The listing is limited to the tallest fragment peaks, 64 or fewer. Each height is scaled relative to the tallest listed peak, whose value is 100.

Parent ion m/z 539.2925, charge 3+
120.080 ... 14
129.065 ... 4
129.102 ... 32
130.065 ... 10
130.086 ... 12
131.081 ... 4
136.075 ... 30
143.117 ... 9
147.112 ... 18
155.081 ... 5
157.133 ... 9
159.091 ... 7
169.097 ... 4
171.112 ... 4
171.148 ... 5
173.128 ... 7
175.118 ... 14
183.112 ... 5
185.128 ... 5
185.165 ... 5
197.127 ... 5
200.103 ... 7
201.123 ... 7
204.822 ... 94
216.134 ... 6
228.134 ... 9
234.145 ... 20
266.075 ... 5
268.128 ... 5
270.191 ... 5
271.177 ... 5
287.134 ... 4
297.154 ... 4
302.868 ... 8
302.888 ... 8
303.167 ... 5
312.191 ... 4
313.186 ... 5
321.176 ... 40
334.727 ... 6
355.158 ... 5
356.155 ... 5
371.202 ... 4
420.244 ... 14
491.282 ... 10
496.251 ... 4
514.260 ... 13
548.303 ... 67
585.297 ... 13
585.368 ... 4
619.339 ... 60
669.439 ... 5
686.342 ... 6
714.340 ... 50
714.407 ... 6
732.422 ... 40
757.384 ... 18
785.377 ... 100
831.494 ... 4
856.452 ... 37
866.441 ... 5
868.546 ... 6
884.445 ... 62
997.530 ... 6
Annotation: 147.11 y1 +K, 234.15 y2 +S, 321.18 y3 +S, 420.24 y4 +V, 491.28 y5 +A, 548.30 y6 +G, 619.34 y7 +A, 732.42 y8 +L, 831.49 y9 +V, 270.19 b2 +LR, 514.26 b4 +ED, 585.30 b5 +A, 714.34 b6 +E, 785.38 b7 +A, 884.45 b8 +V, 997.53 b9 +L, 129.10 y1-H2O, 130.09 y1-NH3, 216.13 y2-H2O, 303.17 y3-H2O, 714.41 y8-H2O, 496.25 b4-H2O, 866.44 b8-H2O, 686.34 a6, 757.38 a7, 856.45 a8, 129.07 internal-AG, 143.12 internal-AV-CO, 157.13 internal-LA-CO, 171.11 internal-AV, 185.13 internal-LA, 200.10 internal-AGA, 228.13 internal-GAV, 313.19 internal-LAGA
Best candidate: LREDAEAVLAGAVSSK
Assignment confidence: almost certain
Next best: none
PTMs: none
Elemental formula: C68H118N20O25
Mass error: -1.3 ppm
Explained intensity: 71%
Bond coverage: 13 of 15
Protein: Mitochondrial coenzyme A transporter SLC25A42 (Slc25a42, Q8R0Y8)
Protein positions: 12-27
Species: Mus musculus
Order taken from the database: L1-R2, E3-D4

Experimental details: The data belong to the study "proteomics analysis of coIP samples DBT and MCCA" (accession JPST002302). Organism of origin: Mus musculus. The sample: genotype: wild type; treatment: IgG control pull-down. Digest: trypsin. Data were collected with HCD fragmentation on Q Exactive.